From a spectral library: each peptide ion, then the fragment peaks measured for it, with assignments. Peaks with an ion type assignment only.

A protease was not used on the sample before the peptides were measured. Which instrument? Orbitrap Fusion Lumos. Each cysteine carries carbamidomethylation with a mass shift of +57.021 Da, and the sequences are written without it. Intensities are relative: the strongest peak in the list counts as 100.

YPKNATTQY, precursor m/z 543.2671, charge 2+
101.0707; I=15 (imm. Q),
136.0753; I=100 (imm. Y),
182.0805; I=48 (y1),
226.1540; I=11 (internal PK),
230.1126; I=13 (internal TQ),
233.1275; I=12 (a2),
292.1279; I=34 (y2-H2O),
293.1121; I=43 (y2-NH3),
574.2957; I=14 (b5),
657.3338; I=16 (b6-H2O),
675.3431; I=39 (b6),
758.3823; I=55 (b7-H2O),
776.3934; I=51 (b7),
825.4060; I=16 (y7),
886.4419; I=24 (b8-H2O),
887.4306; I=15 (b8-NH3),
904.4515; I=32 (b8),
922.4619; I=48 (y8),
1085.5225; I=17 (prec)
ID confidence: confident

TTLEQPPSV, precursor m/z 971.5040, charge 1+
157.0970; I=1 (internal PS-CO),
175.1070; I=1 (a2),
185.0920; I=7 (internal PS),
195.1120; I=2 (internal PP),
203.1020; I=4 (b2),
205.1180; I=3 (y2),
215.1380; I=3 (internal TL),
240.0970; I=2 (internal EQ-H2O),
243.1330; I=4 (internal LE),
258.1080; I=2 (internal EQ),
282.1440; I=4 (internal PPS),
284.1600; I=1 (y3-H2O),
302.1700; I=26 (y3),
316.1860; I=2 (b3),
344.1800; I=1 (internal TLE),
371.1910; I=3 (internal LEQ),
381.2120; I=2 (y4-H2O),
399.2220; I=100 (y4),
417.2330; I=1 (a4),
427.2170; I=2 (b4-H2O),
445.2280; I=4 (b4),
509.2700; I=4 (y5-H2O),
555.2740; I=1 (b5-H2O),
670.3400; I=1 (b6)
ID confidence: confident

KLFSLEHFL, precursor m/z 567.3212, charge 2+
110.0712; I=20 (imm. H),
120.0806; I=43 (imm. F),
242.1857; I=6 (b2),
243.1329; I=7 (internal LE),
279.1700; I=14 (y2),
416.2278; I=23 (y3),
701.3807; I=8 (b6-NH3),
718.4117; I=29 (b6),
727.3766; I=19 (y6-H2O),
745.3863; I=22 (y6),
827.4748; I=13 (a7),
838.4424; I=8 (b7-NH3),
855.4703; I=100 (b7),
874.4506; I=43 (y7-H2O),
892.4539; I=74 (y7),
1002.5400; I=19 (b8),
1005.5370; I=40 (y8),
1133.6378; I=63 (prec)
ID confidence: confident